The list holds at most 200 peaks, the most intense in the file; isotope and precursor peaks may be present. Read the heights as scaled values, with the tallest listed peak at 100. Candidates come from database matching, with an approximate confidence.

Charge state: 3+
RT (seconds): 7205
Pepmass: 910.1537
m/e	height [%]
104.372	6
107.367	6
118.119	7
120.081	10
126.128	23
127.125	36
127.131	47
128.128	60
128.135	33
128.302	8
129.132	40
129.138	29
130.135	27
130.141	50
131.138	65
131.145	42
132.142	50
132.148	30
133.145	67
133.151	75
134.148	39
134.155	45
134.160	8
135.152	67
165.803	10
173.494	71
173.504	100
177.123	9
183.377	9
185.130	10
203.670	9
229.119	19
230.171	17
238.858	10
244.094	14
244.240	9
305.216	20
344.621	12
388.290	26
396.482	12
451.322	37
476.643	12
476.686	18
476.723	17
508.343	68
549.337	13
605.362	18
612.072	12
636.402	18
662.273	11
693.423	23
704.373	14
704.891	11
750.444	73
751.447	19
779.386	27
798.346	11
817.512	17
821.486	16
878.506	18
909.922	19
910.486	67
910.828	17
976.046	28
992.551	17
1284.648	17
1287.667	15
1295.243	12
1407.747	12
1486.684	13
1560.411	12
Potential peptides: {"VEVGK(tmtpro)DQEFAIDTNGAGGQGK(tmtpro)": 0.99}
Monoisotopic mass: 2727.4325 Da
Error: +2.5 ppm
Taxon: Mus musculus
Precursor neutral mass: 2727.439 Da
Order not shown by the fragments: V1-E2, V3-K5, D6-A10, I11-T13
Peak labels: 451.32 = y1, 508.34 = y2, 636.40 = y3, 693.42 = y4, 750.44 = y5, 821.49 = y6, 878.51 = y7, 992.55 = y8, 229.12 = b2, 817.51 = b5, 1407.75 = b10, 704.37 = b10++, 605.36 = internal GK(tmtpro)D, 120.08 = immonium F, 305.22 = cleaved tag, 126.13 = reporter ion, 127.13 = reporter ion, 127.13 = reporter ion, 128.13 = reporter ion, 128.14 = reporter ion, 129.13 = reporter ion, 129.14 = reporter ion, 130.14 = reporter ion, 130.14 = reporter ion, 131.14 = reporter ion, 131.15 = reporter ion, 132.14 = reporter ion, 132.15 = reporter ion, 133.15 = reporter ion, 133.15 = reporter ion, 134.15 = reporter ion, 134.16 = reporter ion, 134.16 = reporter ion, 135.15 = reporter ion, 751.45 = y5 isotope

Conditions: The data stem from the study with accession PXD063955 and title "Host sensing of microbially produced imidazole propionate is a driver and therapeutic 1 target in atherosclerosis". Material from Mus musculus was analysed. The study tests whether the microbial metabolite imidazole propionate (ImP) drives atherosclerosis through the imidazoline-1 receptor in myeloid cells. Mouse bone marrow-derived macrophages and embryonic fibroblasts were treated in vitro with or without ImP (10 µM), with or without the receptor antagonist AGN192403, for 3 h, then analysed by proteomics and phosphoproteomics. Protease for the digest: trypsin. The peptide ions were fragmented by HCD; the mass spectrometer was Orbitrap Fusion.